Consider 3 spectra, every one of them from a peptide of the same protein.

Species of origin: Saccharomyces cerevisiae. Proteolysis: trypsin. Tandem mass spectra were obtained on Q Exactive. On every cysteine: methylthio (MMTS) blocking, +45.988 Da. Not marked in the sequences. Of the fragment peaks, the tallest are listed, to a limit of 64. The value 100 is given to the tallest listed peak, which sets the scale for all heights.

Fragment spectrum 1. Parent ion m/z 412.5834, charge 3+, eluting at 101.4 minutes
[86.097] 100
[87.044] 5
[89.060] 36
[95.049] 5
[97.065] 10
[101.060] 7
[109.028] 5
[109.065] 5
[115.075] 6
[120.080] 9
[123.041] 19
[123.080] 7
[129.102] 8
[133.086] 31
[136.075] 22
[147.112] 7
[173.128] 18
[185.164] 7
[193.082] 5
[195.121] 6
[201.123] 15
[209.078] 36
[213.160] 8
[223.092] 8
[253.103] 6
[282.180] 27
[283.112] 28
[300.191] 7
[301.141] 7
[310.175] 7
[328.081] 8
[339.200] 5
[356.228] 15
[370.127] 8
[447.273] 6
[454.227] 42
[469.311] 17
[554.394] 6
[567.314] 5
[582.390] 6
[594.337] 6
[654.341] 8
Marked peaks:
- y1, 147.11
- y2, 310.18
- y4, 454.23
- y5, 567.31
- y6, 654.34
- b3, 356.23
- b4, 469.31
- b5, 582.39
- y1-H2O, 129.10
- b3-NH3, 339.20
- immonium L/I, 86.10
- immonium Y, 136.08
Likeliest peptide: KNILLSIGSYK
Confidence: high
Close rivals: none

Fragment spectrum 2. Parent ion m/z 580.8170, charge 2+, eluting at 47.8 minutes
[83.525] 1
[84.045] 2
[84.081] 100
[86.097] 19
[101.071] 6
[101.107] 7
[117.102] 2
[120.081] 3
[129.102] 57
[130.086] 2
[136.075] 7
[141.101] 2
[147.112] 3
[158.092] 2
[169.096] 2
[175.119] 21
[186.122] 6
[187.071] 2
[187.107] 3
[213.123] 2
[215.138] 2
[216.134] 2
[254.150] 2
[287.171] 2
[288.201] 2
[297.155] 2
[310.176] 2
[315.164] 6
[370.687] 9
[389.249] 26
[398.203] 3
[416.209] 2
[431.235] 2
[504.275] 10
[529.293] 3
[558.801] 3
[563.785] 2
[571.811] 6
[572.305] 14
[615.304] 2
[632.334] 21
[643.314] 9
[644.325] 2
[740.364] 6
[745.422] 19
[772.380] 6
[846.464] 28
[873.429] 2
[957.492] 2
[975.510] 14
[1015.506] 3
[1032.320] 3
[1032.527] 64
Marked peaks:
- y1, 175.12
- y2, 288.20
- y3, 389.25
- y4, 504.28
- y5, 632.33
- y6, 745.42
- y7, 846.46
- y8, 975.51
- y9, 1032.53
- b2, 186.12
- b3, 315.16
- b4, 416.21
- b5, 529.29
- b7, 772.38
- b8, 873.43
- y1-NH3, 158.09
- y5-NH3, 615.30
- y8-H2O, 957.49
- y9-NH3, 1015.51
- b2-NH3, 169.10
- b3-H2O, 297.16
- b4-H2O, 398.20
- a1, 101.11
- a3, 287.17
- prec-H2O++, 571.81
- prec-NH3++, 572.31
- int(GE), 187.07
- int(TL), 215.14
- immonium E-H2O, 84.05
- immonium K-NH3, 84.08
- immonium L/I, 86.10
- immonium Q, 101.07
Likeliest peptide: KGETLQDTIR
Confidence: high
Close rivals: none

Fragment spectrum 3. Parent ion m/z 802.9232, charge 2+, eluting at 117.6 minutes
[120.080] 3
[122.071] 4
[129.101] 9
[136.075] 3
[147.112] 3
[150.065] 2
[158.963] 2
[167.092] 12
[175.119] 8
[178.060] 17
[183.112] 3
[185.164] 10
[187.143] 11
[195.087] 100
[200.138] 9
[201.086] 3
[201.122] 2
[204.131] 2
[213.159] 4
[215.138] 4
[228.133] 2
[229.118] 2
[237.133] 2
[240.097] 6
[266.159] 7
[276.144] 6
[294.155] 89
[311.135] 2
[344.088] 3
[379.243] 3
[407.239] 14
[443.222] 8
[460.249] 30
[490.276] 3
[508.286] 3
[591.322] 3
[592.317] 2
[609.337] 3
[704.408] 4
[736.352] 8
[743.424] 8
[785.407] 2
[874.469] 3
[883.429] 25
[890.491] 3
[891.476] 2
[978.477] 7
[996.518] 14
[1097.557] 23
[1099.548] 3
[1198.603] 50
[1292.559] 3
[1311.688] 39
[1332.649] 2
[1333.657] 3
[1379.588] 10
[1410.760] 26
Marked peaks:
- y1, 175.12
- y4, 460.25
- y6, 736.35
- y7, 883.43
- y8, 996.52
- y9, 1097.56
- y10, 1198.60
- y11, 1311.69
- y12, 1410.76
- b2, 195.09
- b3, 294.16
- b4, 407.24
- b5, 508.29
- b6, 609.34
- y4-NH3, 443.22
- b3-H2O, 276.14
- b5-H2O, 490.28
- b6-H2O, 591.32
- b7-H2O, 704.41
- a2, 167.09
- a3, 266.16
- a4, 379.24
- int(VI-CO), 185.16
- int(IT-CO), 187.14
- int(VI), 213.16
- int(IT), 215.14
- int(HV), 237.13
- immonium F, 120.08
Likeliest peptide: GHVITTIFFEPSTR
Confidence: high
Close rivals: none

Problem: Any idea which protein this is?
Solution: Multifunctional protein URA2 (URA2, P07259).